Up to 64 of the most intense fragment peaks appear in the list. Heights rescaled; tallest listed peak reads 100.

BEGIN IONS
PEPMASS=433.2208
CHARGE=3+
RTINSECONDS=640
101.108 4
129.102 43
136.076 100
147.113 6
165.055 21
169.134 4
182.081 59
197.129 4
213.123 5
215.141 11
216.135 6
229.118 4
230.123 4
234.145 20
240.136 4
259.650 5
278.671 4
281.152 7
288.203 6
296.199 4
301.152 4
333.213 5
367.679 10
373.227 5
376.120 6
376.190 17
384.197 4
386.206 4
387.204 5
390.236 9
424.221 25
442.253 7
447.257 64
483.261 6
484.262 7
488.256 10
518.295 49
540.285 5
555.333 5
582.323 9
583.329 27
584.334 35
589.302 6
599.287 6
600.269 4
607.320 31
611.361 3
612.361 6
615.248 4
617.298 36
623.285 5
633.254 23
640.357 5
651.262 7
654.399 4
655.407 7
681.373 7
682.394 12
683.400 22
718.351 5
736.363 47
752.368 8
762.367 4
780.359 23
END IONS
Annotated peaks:
101.108,a1+
129.102,y1-H2O+
136.076,imm Y
147.113,y1+
216.135,y2-H2O+
234.145,y2+
259.650,y6++
301.152,internal-GGVS
333.213,y3+
373.227,b3+
376.120,internal-MDE
390.236,y4+
447.257,y5+
488.256,b4+
518.295,y6+
589.302,a5+
599.287,b5-H2O+
600.269,b5-NH3+
617.298,b5+
752.368,a6+
780.359,b6+
What it could be:
1. KIMDEYAGGVSK | high, 99%
Modified residues: none; Formula: C56H92N14O19S; Precursor error: +1.7 ppm; Matched intensity: 46%; Cleavages seen: 9 of 11; Neutral mass: 1296.641 Da; Termini: one end was not made by the enzyme; Order not shown by the fragments: K1-M3

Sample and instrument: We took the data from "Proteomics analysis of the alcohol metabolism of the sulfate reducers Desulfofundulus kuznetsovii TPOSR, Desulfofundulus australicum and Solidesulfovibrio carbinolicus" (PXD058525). Sample details: organism: Desulfofundulus kuznetsovii; strain: TPOSR; material: cells; genotype: wild type; treatment: electron donor: butanol; dose: 5 mM; medium: sulfate basal medium with cobalt and vitamin B12; time: mid-exponential phase; setting: 55 °C. The digest was prepared with trypsin. Fragmentation: HCD; instrument: Orbitrap Exploris 480.